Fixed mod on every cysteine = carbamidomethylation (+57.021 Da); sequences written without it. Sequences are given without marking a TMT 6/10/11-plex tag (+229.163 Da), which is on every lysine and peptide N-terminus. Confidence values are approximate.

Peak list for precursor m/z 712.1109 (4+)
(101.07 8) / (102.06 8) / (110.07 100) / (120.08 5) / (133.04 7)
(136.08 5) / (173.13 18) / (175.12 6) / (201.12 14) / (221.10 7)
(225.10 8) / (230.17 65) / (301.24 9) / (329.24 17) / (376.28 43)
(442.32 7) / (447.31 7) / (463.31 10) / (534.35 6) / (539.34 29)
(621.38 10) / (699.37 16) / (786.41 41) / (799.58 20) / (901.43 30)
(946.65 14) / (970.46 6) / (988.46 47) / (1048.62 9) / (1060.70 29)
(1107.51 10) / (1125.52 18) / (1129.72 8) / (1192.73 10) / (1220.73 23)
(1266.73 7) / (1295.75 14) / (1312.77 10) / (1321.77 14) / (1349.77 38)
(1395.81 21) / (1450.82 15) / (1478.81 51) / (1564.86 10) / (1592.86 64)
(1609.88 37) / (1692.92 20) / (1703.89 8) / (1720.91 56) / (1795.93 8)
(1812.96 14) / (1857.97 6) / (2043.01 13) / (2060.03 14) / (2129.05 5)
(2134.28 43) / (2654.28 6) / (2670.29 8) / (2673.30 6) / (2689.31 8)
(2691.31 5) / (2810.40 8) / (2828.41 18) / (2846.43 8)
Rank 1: VLKFNCEENQHSDSCYK [99%]
Modifications: only the fixed ones; Molecular formula: C114[13C]12H196N29[15N]3O38S2; Calculated monoisotopic mass: 2844.4143 Da; Error: +0.1 ppm; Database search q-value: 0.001; From protein: Cytochrome c oxidase assembly factor 7 (COA7, Q96BR5); Protein positions: 57-73; Protein's organism: Homo sapiens
Peaks accounted for:
y1 376.28
y2 539.34
y3 699.37
y4 786.41
y5 901.43
y6 988.46
y7 1125.52
b1 329.24
b2 442.32
b3 799.58
b4 946.65
b5 1060.70
b6 1220.73
b7 1349.77
b8 1478.81
b9 1592.86
b10 1720.91
b11 1857.97
b13 2060.03
y6-H2O 970.46
y7-H2O 1107.51
b10-NH3 1703.89
b13-NH3 2043.01
b14-H2O 2129.05
a1 301.24
a6 1192.73
a7 1321.77
a8 1450.82
a9 1564.86
a10 1692.92
int. HS 225.10
imm(Q) 101.07
imm(E) 102.06
imm(H) 110.07
imm(F) 120.08
imm(C(cam)) 133.04
imm(Y) 136.08
whole tag 230.17

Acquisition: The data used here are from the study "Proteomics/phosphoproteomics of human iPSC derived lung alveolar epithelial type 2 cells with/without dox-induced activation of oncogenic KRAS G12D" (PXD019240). Sample: Homo sapiens. Enzymatic digestion was performed using trypsin. Analysis was carried out on Q Exactive HF-X. The software merged each recognised isotope cluster into one peak at charge 1.